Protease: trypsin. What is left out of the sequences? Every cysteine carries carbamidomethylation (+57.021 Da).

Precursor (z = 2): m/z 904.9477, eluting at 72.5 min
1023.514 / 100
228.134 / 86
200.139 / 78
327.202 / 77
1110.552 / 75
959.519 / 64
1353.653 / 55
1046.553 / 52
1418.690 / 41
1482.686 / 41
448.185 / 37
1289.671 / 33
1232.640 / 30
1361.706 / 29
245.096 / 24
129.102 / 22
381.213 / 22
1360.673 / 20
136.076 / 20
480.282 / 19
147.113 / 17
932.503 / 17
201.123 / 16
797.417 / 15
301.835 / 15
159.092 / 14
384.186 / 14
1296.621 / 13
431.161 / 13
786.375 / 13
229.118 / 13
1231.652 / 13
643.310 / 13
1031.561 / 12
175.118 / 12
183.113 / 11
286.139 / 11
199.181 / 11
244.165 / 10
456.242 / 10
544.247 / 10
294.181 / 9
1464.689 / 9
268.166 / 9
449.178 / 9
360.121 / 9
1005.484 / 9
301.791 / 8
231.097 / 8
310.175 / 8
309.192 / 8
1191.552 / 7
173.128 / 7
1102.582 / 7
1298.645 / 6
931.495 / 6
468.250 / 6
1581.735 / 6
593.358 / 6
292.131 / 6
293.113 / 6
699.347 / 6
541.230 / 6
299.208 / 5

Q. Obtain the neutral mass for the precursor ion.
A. 1807.881 Da, from (m/z − 1.00728) × 2.

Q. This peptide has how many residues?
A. 16 residues long.

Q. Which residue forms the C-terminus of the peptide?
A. Lysine [K].

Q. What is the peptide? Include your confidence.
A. NLVEGWSPEGM(ox)IVSFK
Chance of being right: 0.99

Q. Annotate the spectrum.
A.
- y(1)-H2O, 129.102
- y(1), 147.113
- imm W, 159.092
- a(2), 200.139
- int(VE-CO), 201.123
- b(2), 228.134
- int(VE), 229.118
- int(VEG), 286.139
- y(2), 294.181
- a(3), 299.208
- b(3)-H2O, 309.192
- b(3)-NH3, 310.175
- b(3), 327.202
- y(3), 381.213
- int(PEGM(ox)), 431.161
- b(4), 456.242
- y(4), 480.282
- int(PEGM(ox)I), 544.247
- y(5), 593.358
- int(PEGM(ox)IV), 643.310
- b(6), 699.347
- b(7), 786.375
- y(7), 797.417
- y(9)-CH4SO, 959.519
- y(9), 1023.514
- y(10)-CH4SO, 1046.553
- y(10), 1110.552
- y(11), 1296.621
- y(12), 1353.653
- y(13)-CH4SO, 1418.690
- y(13)-H2O, 1464.689
- y(13), 1482.686
- y(14), 1581.735

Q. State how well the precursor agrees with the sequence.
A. The m/z should be 904.9480 in theory, so the error is -0.3 ppm.

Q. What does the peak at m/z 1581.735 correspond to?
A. The peak at m/z 1581.735 comes from y(14), that is, the last 14 residues (VEGWSPEGMIVSFK), charge 1+.

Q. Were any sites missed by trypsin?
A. No missed cleavages.